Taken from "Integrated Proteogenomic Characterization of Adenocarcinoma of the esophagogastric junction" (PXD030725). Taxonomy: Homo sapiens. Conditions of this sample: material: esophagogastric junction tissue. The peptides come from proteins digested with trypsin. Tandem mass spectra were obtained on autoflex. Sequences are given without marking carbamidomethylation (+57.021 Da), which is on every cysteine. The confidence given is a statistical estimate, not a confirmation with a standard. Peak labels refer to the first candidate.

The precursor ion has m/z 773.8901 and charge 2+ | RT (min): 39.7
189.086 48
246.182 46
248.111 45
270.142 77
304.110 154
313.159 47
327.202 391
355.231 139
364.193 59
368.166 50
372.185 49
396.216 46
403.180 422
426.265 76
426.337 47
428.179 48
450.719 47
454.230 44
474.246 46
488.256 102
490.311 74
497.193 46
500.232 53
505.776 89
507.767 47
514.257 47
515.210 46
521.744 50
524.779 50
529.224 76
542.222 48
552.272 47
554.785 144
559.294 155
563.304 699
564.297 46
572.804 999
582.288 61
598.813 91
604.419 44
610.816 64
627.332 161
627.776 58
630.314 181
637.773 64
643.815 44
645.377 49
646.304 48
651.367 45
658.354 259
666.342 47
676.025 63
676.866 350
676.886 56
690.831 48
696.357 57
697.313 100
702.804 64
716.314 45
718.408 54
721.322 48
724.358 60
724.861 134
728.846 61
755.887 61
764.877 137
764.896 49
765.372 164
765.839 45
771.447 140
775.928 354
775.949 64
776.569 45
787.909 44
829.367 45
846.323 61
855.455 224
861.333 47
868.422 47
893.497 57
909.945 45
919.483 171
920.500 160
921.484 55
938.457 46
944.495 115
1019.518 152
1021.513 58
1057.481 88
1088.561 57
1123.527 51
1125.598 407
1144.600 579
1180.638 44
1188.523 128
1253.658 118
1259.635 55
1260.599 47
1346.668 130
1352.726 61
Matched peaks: 246.182 -> y2; 270.142 -> b3-H2O; 403.180 -> b4; 428.179 -> int SDPQ; 490.311 -> y4; 500.232 -> b5; 542.222 -> int PQSND; 564.297 -> y10-NH3^2; 572.804 -> y10^2; 630.314 -> y11^2; 697.313 -> b7-H2O; 718.408 -> y6; 724.358 -> y13^2; 764.896 -> p-H2O^2; 765.372 -> p-NH3^2; 829.367 -> b8; 919.483 -> y8; 1057.481 -> b10; 1144.600 -> y10; 1188.523 -> b11; 1259.635 -> y11; 1346.668 -> y12
What it could be: {"VTSDPQSNDIMLVK": "99%"}
Calculated monoisotopic mass: 1545.7709 Da
Mass error: -3.4 ppm
Intensity explained: 32%
Cleavages seen: 10 of 13
Protein match: Granzyme K (GZMK, P49863)
Residues: 108-121
Protein's organism: Homo sapiens
Neutral mass: 1545.766 Da